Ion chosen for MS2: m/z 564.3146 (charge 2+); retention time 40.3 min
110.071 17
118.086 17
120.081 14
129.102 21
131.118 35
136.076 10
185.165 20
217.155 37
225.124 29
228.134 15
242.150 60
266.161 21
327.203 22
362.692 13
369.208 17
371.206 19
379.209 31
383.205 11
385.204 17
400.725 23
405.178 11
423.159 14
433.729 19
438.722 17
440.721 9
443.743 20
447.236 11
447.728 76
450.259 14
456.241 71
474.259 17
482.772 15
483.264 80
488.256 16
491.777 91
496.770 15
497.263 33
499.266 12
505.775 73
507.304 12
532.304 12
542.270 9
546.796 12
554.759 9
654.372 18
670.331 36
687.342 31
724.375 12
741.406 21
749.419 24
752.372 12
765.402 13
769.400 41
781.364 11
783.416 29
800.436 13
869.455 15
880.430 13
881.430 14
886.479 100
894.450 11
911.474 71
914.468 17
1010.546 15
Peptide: LQHKFEQVV
Est. probability: 99%
Chemical formula: C52H82N14O14; Calculated monoisotopic mass: 1126.6135 Da; Precursor mass error: +1.0 ppm; Share of listed intensity explained: 56%; Backbone bonds with an ion: 7 of 8; Source protein: Plexin-D1 (PLXND1, Q9Y4D7); Protein positions: 1903-1911; Organism: Homo sapiens; Observed mass: 1126.615 Da; Order not fixed by the main ion series: L1-Q2
Assignments:
110.071 17 H immonium
118.086 17 y1+
120.081 14 F immonium
129.102 21 ?
131.118 35 ?
136.076 10 ?
185.165 20 ?
217.155 37 y2+
225.124 29 b2-NH3+
228.134 15 int. QV
242.150 60 b2+
266.161 21 int. HK
327.203 22 y3-H2O+
362.692 13 ?
369.208 17 ?
371.206 19 ?
379.209 31 b3+
383.205 11 b6-H2O++
385.204 17 ?
400.725 23 ?
405.178 11 int. FEQ
423.159 14 ?
433.729 19 ?
438.722 17 ?
440.721 9 ?
443.743 20 y7++
447.236 11 b7-H2O++
447.728 76 b7-NH3++
450.259 14 ?
456.241 71 b7++
474.259 17 y4+
482.772 15 ?
483.264 80 ?
488.256 16 ?
491.777 91 ?
496.770 15 b8-H2O++
497.263 33 b8-NH3++
499.266 12 ?
505.775 73 b8++
507.304 12 b4+
532.304 12 ?
542.270 9 int. HKFE
546.796 12 ?
554.759 9 ?
654.372 18 b5+
670.331 36 ?
687.342 31 ?
724.375 12 ?
741.406 21 ?
749.419 24 y6+
752.372 12 ?
765.402 13 b6-H2O+
769.400 41 ?
781.364 11 ?
783.416 29 b6+
800.436 13 ?
869.455 15 y7-NH3+
880.430 13 ?
881.430 14 ?
886.479 100 y7+
894.450 11 b7-NH3+
911.474 71 b7+
914.468 17 ?
1010.546 15 b8+

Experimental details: Sample source (organism): Homo sapiens. The sample: extract: HLA-I bound peptides (immunoprecipitation). The peptides were not produced by a protease digestion step. Setup: Orbitrap Fusion Lumos, HCD.